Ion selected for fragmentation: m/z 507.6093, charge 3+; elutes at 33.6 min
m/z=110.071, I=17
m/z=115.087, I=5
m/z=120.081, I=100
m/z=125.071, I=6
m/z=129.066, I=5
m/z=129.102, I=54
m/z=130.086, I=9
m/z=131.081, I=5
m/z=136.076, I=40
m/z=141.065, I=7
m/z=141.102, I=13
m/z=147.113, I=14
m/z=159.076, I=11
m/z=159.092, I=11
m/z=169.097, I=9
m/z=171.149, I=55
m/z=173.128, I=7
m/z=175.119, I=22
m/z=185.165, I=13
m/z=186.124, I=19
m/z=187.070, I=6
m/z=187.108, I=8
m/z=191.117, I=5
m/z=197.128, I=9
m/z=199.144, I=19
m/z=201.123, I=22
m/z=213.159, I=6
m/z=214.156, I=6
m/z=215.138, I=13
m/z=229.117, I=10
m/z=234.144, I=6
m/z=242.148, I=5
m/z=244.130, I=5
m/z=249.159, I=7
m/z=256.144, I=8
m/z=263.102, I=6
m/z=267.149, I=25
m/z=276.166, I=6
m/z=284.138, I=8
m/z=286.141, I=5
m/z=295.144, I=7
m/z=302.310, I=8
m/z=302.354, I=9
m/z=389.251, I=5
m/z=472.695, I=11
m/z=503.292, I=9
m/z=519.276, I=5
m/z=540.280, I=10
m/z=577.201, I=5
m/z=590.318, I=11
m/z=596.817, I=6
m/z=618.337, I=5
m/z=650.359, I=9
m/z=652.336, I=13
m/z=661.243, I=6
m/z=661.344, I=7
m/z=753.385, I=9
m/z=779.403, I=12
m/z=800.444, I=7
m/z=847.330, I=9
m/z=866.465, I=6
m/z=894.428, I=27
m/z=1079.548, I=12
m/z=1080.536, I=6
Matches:
* VVELGKDEFNTLR with an M+1 precursor (0.90)
Modified residues: none | Matched intensity: 39% | Cleavages seen: 9 of 12 | Order not shown by the fragments: G5-K6, T11-L12
Explained peaks:
120.081,imm(F)
171.149,a2
175.119,y1
186.124,y3-H2O++
199.144,b2
389.251,y3
503.292,y4
540.280,y9++
596.817,y10++
650.359,y5
652.336,y11-H2O++
661.344,y11++
779.403,y6
894.428,y7
1079.548,y9

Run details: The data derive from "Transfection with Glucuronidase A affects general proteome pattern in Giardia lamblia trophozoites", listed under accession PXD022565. The sample derives from Giardia duodenalis assemblage B. Sample details: strain: WBC6; material: trophozoites; genotype: wild type (untransfected); medium: modified TYI-S-33. The protease here was trypsin. MS instrument: Q Exactive HF | fragmentation: HCD.